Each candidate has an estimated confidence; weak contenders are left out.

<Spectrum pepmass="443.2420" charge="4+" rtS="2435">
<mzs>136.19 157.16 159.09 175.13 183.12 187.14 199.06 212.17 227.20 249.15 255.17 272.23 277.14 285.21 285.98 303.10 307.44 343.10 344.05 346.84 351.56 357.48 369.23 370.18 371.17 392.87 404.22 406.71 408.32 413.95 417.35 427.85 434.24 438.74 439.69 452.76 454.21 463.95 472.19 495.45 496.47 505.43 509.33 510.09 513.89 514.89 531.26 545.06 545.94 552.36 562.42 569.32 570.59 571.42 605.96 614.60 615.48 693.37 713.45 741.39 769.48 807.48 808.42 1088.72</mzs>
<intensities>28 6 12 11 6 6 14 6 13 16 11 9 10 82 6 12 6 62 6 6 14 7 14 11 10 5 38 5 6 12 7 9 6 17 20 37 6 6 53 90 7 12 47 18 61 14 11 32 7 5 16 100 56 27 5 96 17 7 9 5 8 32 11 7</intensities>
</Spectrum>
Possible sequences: {"YLAHAHGGPLALPEAPR": "99%"}
Calculated mass: 1768.9373 Da | Matched intensity: 48% | Bonds covered: 11 of 16 | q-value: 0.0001 | From protein: Glutathione S-transferase family protein (KEC54_16700, A0AAX3WDA6) | Position in protein: 73-89 | Residues whose order the peaks leave open: Y1-L2, A3-H6
Annotation: imm(Y) (136.19); y1-H2O (157.16); y1 (175.13); a2 (249.15); y2-NH3 (255.17); y2 (272.23); b2 (277.14); y5(2+) (285.21); y3 (343.10); b8(2+) (404.22); precursor-H2O(4+) (438.74); b9(2+) (452.76); y4-H2O (454.21); y4 (472.19); b10(2+) (509.33); b11(2+) (545.06); y5-NH3 (552.36); y5 (569.32); b6 (693.37); b8 (807.48); b8 isotope (808.42); b11 (1088.72)

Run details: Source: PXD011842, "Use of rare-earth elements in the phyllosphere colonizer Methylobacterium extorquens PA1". Taxon: Methylorubrum extorquens PA1. Sample conditions: strain: PA1; material: bacterial cells. Cleavage enzyme: trypsin. Setup: Orbitrap Fusion, HCD. The fragment scans are low resolution (about ±0.5 m/z).